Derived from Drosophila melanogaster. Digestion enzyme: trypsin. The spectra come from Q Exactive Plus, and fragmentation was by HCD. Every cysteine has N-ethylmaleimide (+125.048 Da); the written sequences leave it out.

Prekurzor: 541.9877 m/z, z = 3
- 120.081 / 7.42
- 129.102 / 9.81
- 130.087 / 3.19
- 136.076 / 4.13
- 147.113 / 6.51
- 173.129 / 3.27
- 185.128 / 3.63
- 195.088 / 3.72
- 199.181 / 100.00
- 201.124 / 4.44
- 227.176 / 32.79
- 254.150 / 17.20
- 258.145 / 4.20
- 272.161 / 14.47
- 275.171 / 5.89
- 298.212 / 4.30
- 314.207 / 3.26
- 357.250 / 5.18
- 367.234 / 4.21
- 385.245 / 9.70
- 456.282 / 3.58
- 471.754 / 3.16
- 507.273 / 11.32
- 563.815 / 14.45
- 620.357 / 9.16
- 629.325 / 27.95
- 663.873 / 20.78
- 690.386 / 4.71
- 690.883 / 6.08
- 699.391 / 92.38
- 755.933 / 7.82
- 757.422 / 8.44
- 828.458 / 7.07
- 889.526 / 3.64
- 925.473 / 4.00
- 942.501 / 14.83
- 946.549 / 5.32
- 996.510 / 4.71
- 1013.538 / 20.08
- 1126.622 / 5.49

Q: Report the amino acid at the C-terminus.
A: Lysine [K].

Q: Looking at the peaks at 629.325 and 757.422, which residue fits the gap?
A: The interval measures 128.097 and matches lysine (K), residue mass 128.095.

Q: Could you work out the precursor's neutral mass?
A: Computed: 1622.941 Da. Method: (m/z − 1.00728) × 3.

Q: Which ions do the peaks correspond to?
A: 147.113: y1 +K, 275.171: y2 +Q, 629.325: y5 +PQE, 757.422: y6 +K, 828.458: y7 +A, 942.501: y8 +N, 471.754: y8++, 1013.538: y9 +A, 507.273: y9++, 1126.622: y10 +L, 563.815: y10++, 620.357: y11++ +L, 663.873: y12++ +S, 699.391: y13++ +A, 755.933: y14++ +I, 227.176: b2 +LI, 298.212: b3 +A, 385.245: b4 +S, 129.102: y1-H2O, 130.087: y1-NH3, 258.145: y2-NH3, 925.473: y8-NH3, 996.510: y9-NH3, 690.386: y13-H2O++, 690.883: y13-NH3++, 367.234: b4-H2O, 199.181: a2, 357.250: a4, 173.129: int(SL-CO), 185.128: int(IA), 201.124: int(SL), 254.150: int(IAS-H2O), 272.161: int(IAS), 314.207: int(SLL)

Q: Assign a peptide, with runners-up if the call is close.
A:
- LIASLLANAKPQEQK - 99%

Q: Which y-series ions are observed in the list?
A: y1, y2, y5, y6, y7, y8, y9, y10, y11, y12, y13 and y14.

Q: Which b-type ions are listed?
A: b2, b3 and b4.

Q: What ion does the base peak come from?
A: What appears at m/z 199.181 is a2, namely the first 2 residues (LI), charge 1+, minus CO.